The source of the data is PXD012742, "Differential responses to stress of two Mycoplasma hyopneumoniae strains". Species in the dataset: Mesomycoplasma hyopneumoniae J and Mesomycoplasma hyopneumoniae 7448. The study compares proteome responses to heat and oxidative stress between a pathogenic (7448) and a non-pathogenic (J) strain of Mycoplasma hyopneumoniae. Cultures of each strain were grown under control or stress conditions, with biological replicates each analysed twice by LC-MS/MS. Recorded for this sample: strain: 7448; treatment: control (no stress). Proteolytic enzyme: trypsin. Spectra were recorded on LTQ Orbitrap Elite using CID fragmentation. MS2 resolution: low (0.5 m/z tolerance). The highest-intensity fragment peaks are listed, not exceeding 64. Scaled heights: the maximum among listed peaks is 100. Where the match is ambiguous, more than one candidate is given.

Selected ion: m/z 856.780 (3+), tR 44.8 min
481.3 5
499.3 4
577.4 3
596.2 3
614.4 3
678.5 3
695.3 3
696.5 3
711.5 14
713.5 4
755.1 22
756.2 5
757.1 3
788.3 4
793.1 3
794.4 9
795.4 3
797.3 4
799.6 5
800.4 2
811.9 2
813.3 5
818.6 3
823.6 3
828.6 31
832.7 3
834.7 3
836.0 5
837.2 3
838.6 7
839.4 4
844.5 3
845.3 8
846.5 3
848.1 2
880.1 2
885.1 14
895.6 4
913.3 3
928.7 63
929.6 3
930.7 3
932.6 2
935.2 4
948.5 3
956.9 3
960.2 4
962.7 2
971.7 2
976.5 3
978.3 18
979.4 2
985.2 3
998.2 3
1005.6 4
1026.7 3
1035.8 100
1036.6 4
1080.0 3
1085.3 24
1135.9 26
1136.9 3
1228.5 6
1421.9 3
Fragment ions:
b5-H2O 481.3
b5 499.3
y6 577.4
b6 614.4
y7 678.5
b7-H2O 695.3
y14^2 711.5
b7 713.5
y15^2 755.1
y16^2 828.6
y17^2 885.1
y18^2 928.7
y19^2 978.3
y20^2 1035.8
y21^2 1085.3
y22^2 1135.9
Best candidate: LGQTVDVSIFSPGEFVDVTGTSKGK (confidence 99%)
Modifications: none
Share of listed intensity explained: 66%
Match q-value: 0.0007
Protein: Large ribosomal subunit protein uL3 (rplC, Q4AAE0)
Location: 90-114
Species: Mesomycoplasma hyopneumoniae
Observed mass: 2567.318 Da